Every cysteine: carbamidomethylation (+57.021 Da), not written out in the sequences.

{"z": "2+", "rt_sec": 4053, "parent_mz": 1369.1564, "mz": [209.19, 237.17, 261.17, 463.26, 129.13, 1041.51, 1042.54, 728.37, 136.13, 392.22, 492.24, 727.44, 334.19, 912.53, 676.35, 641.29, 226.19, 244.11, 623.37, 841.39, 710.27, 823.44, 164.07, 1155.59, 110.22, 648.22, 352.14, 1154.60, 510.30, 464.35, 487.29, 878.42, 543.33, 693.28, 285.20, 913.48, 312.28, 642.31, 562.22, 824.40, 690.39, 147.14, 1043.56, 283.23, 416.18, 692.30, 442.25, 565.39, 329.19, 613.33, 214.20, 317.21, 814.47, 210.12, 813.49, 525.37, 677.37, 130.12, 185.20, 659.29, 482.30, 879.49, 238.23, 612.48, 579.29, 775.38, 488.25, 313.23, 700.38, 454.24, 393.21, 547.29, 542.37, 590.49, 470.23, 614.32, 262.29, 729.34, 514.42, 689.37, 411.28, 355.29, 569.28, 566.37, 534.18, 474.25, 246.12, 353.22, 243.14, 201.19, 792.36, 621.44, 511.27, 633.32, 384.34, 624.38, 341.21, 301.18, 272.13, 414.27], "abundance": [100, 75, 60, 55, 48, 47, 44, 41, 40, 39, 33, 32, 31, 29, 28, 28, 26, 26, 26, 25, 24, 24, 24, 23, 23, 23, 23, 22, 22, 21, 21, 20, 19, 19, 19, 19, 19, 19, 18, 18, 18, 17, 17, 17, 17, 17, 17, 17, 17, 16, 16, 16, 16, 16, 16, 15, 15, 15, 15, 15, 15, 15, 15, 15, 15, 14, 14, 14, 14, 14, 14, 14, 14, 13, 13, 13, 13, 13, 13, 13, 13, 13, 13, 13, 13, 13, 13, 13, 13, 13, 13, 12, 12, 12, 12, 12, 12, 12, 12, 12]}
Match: HVN[Deamidated]GTMSLAELSAAALQYSDNVAMNK with an M+1 precursor, probability 90%
Monoisotopic mass: 2735.2895 Da
Bond coverage: 15 of 25
From protein: Beta-lactamase (blaCTX-M-15, A0A348AW30)
Precursor neutral mass: 2736.298 Da (M+1 peak)
Peak annotations:
129.13: y1-H2O
136.13: immonium Y
147.14: y1
209.19: a2
237.17: b2
243.14: y2-H2O
244.11: y2-NH3
261.17: y2
334.19: b3-H2O
352.14: b3
392.22: y3
393.21: y3+i
463.26: y4
464.35: y4+i
482.30: a5
492.24: b5-H2O
510.30: b5
562.22: y5
613.33: a6
623.37: b6-H2O
624.38: b6-H2O+i
641.29: b6
676.35: y6
677.37: y6+i
700.38: a7
710.27: b7-H2O
728.37: b7
729.34: b7+i
823.44: b8-H2O
841.39: b8
878.42: y8
912.53: b9
913.48: b9+i
1041.51: y9 or b10
1154.60: b11

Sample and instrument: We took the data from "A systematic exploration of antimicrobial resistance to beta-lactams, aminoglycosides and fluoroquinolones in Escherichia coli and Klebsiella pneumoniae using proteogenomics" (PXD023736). Source species: Escherichia coli. Conditions of this sample: material: cell pellet; medium: Mueller-Hinton II broth; time: overnight culture. Cleavage enzyme: trypsin. Acquisition details: instrument Orbitrap Fusion Lumos, fragmentation HCD. Fragment m/z values are accurate only to about 0.5.